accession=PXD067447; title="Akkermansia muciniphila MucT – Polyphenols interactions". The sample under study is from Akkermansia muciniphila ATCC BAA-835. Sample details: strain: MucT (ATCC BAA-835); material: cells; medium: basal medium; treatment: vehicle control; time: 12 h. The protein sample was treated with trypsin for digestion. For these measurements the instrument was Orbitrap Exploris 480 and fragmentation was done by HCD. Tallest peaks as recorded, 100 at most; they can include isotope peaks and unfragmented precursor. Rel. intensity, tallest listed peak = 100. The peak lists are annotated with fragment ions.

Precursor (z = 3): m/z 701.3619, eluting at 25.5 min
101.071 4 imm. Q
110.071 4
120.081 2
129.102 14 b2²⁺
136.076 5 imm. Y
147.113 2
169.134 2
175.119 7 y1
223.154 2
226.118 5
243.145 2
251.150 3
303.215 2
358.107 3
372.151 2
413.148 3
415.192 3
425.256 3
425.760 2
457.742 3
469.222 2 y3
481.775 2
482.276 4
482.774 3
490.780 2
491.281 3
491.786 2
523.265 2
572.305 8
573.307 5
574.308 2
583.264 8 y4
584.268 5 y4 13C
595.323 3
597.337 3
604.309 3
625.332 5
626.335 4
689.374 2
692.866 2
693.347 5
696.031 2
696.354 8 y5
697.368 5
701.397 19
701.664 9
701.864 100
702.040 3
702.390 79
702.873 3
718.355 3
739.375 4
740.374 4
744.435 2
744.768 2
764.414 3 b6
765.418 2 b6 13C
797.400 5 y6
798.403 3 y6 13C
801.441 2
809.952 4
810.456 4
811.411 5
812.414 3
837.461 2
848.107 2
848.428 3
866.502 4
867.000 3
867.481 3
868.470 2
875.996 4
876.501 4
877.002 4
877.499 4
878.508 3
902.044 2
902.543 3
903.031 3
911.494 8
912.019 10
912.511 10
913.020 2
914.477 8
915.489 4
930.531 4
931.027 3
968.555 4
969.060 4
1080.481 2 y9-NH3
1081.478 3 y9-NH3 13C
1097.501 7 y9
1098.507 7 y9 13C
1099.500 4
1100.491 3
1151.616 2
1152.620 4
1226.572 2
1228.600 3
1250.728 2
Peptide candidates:
  KKGLC(pam)YLQGENTLNYMR (40%)
Precursor neutral mass: 2101.064 Da